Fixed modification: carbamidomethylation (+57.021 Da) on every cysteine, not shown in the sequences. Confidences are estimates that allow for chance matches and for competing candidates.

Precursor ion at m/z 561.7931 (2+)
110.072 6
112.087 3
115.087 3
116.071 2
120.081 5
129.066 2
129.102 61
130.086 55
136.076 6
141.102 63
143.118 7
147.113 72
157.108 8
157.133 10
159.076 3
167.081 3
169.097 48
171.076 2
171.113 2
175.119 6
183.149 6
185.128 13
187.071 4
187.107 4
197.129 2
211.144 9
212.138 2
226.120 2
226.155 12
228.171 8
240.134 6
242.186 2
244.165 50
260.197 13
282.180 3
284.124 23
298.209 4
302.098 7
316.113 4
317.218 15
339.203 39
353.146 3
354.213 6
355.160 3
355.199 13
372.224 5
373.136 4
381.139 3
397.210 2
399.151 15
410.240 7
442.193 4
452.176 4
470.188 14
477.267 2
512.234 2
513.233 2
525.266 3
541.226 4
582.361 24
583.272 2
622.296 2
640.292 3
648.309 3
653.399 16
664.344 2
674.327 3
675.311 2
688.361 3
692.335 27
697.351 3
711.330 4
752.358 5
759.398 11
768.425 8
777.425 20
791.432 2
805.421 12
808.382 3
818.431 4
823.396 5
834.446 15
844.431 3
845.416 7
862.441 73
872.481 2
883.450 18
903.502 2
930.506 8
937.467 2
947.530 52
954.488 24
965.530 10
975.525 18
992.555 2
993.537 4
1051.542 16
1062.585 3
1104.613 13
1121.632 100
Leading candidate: APADDAPLQPK
Assignment confidence: 99%
Calculated monoisotopic mass: 1121.5717 Da | Error: -0.0 ppm | Share of listed intensity explained: 51% | Bond coverage: 9 of 10 | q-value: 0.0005 | Measured neutral mass: 1121.572 Da
Peak identities: 147.113 -> y1; 141.102 -> a2; 129.102 -> y1-H2O; 130.086 -> y1-NH3; 244.165 -> y2; 169.097 -> b2; 339.203 -> internal-PLQ; 954.488 -> y9; 582.361 -> y5; 284.124 -> internal-PAD; 883.450 -> y8; 653.399 -> y6; 1051.542 -> y10; 399.151 -> internal-PADD; 470.188 -> b5; 355.199 -> y3-NH3; 226.155 -> y2-H2O; 768.425 -> y7; 302.098 -> internal-ADD; 410.240 -> internal-APLQ; 354.213 -> y3-H2O; 240.134 -> b3; 372.224 -> y3; 541.226 -> b6; 452.176 -> b5-H2O; 442.193 -> a5; 373.136 -> internal-ADDA; 282.180 -> internal-APL; 355.160 -> b4; 397.210 -> internal-DAPL; 937.467 -> y9-NH3; 513.233 -> a6; 212.138 -> a3

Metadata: The study covers Spodoptera frugiperda and Trichoplusia ni. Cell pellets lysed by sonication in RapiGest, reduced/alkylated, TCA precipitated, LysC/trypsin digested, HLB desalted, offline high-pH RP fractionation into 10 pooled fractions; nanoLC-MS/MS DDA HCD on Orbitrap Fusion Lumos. Sample details: strain: Sf21; material: cells; extract: tryptic peptides, high pH reversed-phase prefractionated; method: MaxQuant Andromeda peak list, HCD FTMS. For digestion, trypsin was used. The peak lists were processed by MaxQuant, which moves fragments of known charge to their 1+ m/z.